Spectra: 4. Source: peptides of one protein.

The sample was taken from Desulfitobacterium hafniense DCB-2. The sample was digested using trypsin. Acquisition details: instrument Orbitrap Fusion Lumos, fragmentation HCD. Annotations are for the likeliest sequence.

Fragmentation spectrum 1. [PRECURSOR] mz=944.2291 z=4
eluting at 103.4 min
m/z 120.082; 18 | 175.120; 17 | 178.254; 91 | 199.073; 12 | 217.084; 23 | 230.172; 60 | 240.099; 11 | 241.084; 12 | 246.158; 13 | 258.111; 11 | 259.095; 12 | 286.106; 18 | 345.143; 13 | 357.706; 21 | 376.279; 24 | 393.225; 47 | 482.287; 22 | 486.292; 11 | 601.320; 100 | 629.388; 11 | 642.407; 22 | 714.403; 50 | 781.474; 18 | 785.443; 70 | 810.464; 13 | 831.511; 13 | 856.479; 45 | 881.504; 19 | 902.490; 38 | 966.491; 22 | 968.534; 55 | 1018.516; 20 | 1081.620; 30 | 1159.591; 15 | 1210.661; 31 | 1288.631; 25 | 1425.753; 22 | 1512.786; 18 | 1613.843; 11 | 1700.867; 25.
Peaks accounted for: 175.120 is y1 +R, 246.158 is y2 +A, 482.287 is y4 +HV, 810.464 is y7 +SIQ, 881.504 is y8 +A, 968.534 is y9 +S, 1081.620 is y10 +I, 1210.661 is y11 +E, 1425.753 is y13 +SQ, 1512.786 is y14 +S, 1613.843 is y15 +T, 1700.867 is y16 +S, 486.292 is b3 +[TMT6plex]-GAQ, 601.320 is b4 +D, 714.403 is b5 +L, 785.443 is b6 +A, 856.479 is b7 +A, 1159.591 is b10 +SSE, 1288.631 is b11 +E, 199.073 is int. SE-H2O, 217.084 is int. SE, 240.099 is int. EQ-H2O, 241.084 is int. EE-H2O, 258.111 is int. EQ, 259.095 is int. EE, 345.143 is int. SEQ, 230.172 is intact tag
Best hit: [TMT6plex]-GAQDLAASSEELAASSEQVSTSSQEISASIQHVAR (prob. 0.99)

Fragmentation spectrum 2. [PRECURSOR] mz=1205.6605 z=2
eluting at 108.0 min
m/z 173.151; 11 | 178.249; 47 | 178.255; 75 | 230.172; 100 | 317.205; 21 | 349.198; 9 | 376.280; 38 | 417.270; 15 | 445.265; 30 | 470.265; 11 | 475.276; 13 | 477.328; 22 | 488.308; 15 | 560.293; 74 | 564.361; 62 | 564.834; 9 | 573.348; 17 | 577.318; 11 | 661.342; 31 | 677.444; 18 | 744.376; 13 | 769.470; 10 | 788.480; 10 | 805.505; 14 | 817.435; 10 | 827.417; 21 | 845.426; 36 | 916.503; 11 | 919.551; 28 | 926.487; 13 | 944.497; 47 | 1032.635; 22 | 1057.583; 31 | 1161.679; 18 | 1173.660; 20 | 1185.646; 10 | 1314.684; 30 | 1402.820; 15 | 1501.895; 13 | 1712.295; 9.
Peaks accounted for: 376.280 is y1 +K[TMT6plex], 477.328 is y2 +T, 564.361 is y3 +S, 677.444 is y4 +L, 805.505 is y5 +Q, 919.551 is y6 +N, 1032.635 is y7 +L, 1161.679 is y8 +E, 1402.820 is y10 +LQ, 1501.895 is y11 +V, 317.205 is b1 +[TMT6plex]-S, 445.265 is b2 +Q, 560.293 is b3 +D, 661.342 is b4 +T, 788.480 is y5-NH3, 744.376 is b5-CH4SO, 845.426 is b6-CH4SO, 944.497 is b7-CH4SO, 1057.583 is b8-CH4SO, 1185.646 is b9-CH4SO, 1314.684 is b10-CH4SO, 417.270 is a2, 1173.660 is p-CH4SO 2+, 470.265 is int. VLQE, 230.172 is intact tag
Best hit: [TMT6plex]-SQDTM[Oxidation]TVLQELNQLSTK[TMT6plex] (prob. 0.99)

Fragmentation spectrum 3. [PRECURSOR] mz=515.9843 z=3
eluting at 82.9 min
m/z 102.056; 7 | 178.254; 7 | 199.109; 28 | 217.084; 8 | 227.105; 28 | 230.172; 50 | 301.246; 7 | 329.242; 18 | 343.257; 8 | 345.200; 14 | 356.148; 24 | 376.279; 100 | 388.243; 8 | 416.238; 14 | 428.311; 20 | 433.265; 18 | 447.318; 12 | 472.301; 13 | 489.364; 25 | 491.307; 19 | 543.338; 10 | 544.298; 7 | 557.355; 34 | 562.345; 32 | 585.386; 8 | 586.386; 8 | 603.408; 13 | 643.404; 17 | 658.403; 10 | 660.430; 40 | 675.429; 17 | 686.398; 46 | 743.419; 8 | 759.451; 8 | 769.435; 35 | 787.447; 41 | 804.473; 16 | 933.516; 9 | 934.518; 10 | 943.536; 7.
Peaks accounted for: 376.279 is y1 +K[TMT6plex], 489.364 is y2 +I, 603.408 is y3 +N, 660.430 is y4 +G, 329.242 is b1 +[TMT6plex]-V, 428.311 is b2 +V, 557.355 is b3 +E, 686.398 is b4 +E, 787.447 is b5 +T, 943.536 is b7 +VG, 586.386 is y3-NH3, 643.404 is y4-NH3, 769.435 is b5-H2O, 301.246 is a1, 658.403 is a4, 759.451 is a5, 102.056 is imm(E), 230.172 is intact tag
Best hit: [TMT6plex]-VVEETVGNIK[TMT6plex] (prob. 0.99)

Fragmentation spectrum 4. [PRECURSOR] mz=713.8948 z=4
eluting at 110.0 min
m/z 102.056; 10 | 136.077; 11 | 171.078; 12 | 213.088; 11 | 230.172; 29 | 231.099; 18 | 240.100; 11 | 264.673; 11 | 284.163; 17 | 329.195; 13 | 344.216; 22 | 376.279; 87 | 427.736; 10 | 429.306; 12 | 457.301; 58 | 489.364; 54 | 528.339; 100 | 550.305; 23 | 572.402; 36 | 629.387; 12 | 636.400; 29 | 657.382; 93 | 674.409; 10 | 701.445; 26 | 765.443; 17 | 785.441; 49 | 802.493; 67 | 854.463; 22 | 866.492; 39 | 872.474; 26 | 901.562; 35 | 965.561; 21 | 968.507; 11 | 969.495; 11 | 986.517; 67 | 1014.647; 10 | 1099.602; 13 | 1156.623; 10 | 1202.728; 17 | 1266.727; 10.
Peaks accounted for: 376.279 is y1 +K[TMT6plex], 489.364 is y2 +I, 636.400 is y3 +M[Oxidation], 765.443 is y4 +E, 866.492 is y5 +T, 965.561 is y6 +V, 1266.727 is y9 +STL, 344.216 is b1 +[TMT6plex]-N, 457.301 is b2 +L, 528.339 is b3 +A, 657.382 is b4 +E, 785.441 is b5 +Q, 872.474 is b6 +S, 986.517 is b7 +N, 1099.602 is b8 +L, 1156.623 is b9 +G, 572.402 is y3-CH4SO, 701.445 is y4-CH4SO, 802.493 is y5-CH4SO, 901.562 is y6-CH4SO, 1014.647 is y7-CH4SO, 1202.728 is y9-CH4SO, 854.463 is b6-H2O, 968.507 is b7-H2O, 969.495 is b7-NH3, 429.306 is a2, 629.387 is a4, 213.088 is int. TE-H2O, 231.099 is int. TE, 102.056 is imm(E), 230.172 is intact tag
Best hit: [TMT6plex]-NLAEQSNLGSTEISTLVTEM[Oxidation]IK[TMT6plex] (prob. 0.99)

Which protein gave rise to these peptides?
Methyl-accepting chemotaxis sensory transducer with Cache sensor (Dhaf_3311, B8G2H9).

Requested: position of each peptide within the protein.
GAQDLAASSEELAASSEQVSTSSQEISASIQHVAR (390-424), SQDTMTVLQELNQLSTK (489-505), NLAEQSNLGSTEISTLVTEMIK (550-571), VVEETVGNIK (607-616).

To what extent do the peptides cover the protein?
84 of 695 residues, which is 12%.